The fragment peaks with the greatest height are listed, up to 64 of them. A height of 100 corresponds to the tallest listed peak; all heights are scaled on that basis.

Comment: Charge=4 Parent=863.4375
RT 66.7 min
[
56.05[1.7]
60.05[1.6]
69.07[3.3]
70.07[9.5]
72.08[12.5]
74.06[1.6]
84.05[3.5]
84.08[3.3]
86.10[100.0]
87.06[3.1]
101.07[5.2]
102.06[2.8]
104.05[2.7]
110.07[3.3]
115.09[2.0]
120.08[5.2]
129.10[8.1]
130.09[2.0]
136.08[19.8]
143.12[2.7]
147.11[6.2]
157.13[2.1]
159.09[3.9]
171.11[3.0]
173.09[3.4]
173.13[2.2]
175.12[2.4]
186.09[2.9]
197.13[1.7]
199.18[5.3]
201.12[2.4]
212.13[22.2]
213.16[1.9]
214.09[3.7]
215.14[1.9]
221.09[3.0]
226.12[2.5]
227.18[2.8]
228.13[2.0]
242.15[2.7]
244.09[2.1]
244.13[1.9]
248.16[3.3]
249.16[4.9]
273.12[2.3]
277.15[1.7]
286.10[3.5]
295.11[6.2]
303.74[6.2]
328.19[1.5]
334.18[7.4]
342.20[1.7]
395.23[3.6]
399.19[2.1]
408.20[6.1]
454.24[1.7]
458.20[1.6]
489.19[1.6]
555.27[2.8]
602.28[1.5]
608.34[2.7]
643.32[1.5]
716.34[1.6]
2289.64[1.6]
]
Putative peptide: SGQGQALSTDNAILYGLATENPEYHLVGGVFTK 60%
Peak assignments:
147.11 y1
74.06 y1^2+
248.16 y2
395.23 y3
608.34 y6
273.12 b3
458.20 b5
129.10 y1-H2O
130.09 y1-NH3
60.05 a1
143.12 int. GL-CO
171.11 int. GL
173.09 int. AT
173.13 int. LS-CO
186.09 int. GQ
199.18 int. IL-CO
201.12 int. LS
213.16 int. LV
221.09 int. YG
227.18 int. IL
242.15 int. GLA
244.09 int. EN
249.16 int. LY-CO
277.15 int. LY
334.18 int. LYG
70.07 imm P
72.08 imm V
84.05 imm E-H2O
84.08 imm K-NH3
86.10 imm L/I
87.06 imm N
101.07 imm Q
102.06 imm E
110.07 imm H
120.08 imm F
136.08 imm Y

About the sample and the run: Material from Fructobacillus tropaeoli was analysed. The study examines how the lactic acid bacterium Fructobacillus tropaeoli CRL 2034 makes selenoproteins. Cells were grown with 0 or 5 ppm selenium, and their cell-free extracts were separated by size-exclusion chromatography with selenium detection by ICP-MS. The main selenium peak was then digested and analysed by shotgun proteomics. Cell-free extract separated by SEC (Superdex 200) with ICP-MS detection of Se; main peak collected, reduced (DTT), alkylated (iodoacetamide), trypsin digested on filter; nanoLC C18 90 min gradient, Q Exactive HF MS/MS. The sample: strain: CRL 2034; material: cell-free extract; medium: MRSf; time: 24 h growth; extract: size-exclusion chromatography selenium peak fraction, trypsin digest. The peptides come from proteins digested with trypsin. Setup: Q Exactive HF, HCD.